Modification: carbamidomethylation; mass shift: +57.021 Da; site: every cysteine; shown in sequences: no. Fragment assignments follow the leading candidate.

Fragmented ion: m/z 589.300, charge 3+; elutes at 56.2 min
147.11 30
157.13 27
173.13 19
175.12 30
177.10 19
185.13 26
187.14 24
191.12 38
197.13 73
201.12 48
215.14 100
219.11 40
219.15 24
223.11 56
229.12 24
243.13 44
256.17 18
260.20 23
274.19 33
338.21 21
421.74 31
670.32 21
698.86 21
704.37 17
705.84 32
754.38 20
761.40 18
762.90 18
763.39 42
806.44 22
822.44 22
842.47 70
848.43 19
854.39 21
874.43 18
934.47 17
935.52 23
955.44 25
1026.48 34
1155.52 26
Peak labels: y1 147.11 | a2 215.14 | b2 243.13 | IAA internal 256.17 | b3-H2O 338.21 | y12++ 670.32 | y13++ 705.84 | y7 854.39 | y8 955.44 | y9 1026.48 | y10 1155.52
Suggested sequence: ELIAALEATYDDADKK (99%)
Matched intensity: 30%; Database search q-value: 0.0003

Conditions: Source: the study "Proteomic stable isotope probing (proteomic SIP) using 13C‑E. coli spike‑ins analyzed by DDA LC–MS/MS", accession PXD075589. Conditions of this sample: organism: mouse gut microbiome with Escherichia coli spike-in; material: feces peptides spiked with E. coli peptides; treatment: 13C-labeled E. coli peptide spike-in; dose: 2 atom% 13C. The peptides come from proteins digested with trypsin. The spectra come from Orbitrap Fusion, and fragmentation was by HCD.